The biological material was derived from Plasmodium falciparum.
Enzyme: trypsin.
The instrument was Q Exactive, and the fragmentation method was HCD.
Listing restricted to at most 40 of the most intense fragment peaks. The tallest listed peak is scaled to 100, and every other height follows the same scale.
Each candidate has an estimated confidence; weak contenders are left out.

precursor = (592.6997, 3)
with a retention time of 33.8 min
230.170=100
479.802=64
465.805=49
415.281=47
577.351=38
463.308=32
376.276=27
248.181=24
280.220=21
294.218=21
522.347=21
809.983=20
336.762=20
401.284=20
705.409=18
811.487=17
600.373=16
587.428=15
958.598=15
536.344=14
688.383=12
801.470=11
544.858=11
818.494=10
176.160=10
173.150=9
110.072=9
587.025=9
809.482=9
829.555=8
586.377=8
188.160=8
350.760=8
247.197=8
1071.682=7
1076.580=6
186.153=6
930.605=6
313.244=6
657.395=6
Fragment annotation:
230.170  cleaved tag
294.218  b1++
350.760  b2++
376.276  y1
415.281  b3++
463.308  y2
479.802  b4++
536.344  b5++
577.351  y3
587.025  prec-NH3+++
587.428  b1
600.373  b6++
657.395  b7++
688.383  y4-NH3
705.409  y4
801.470  y5-NH3
818.494  y5
829.555  b3
930.605  a4
958.598  b4
1071.682  b5
1076.580  y7
First choice: (+229.16)-K(+229.16)IEELQNSK(+229.16)
Match probability: 0.99
Other candidates: n/a
Modifications: a TMT 6/10/11-plex tag on the N-terminus, a TMT 6/10/11-plex tag on K1 and a TMT 6/10/11-plex tag on K9 | Molecular formula: C70[13C]12H141N16[15N]3O23 | Precursor error: +0.6 ppm | Matched intensity: 64% | Bonds covered: 8 of 8 | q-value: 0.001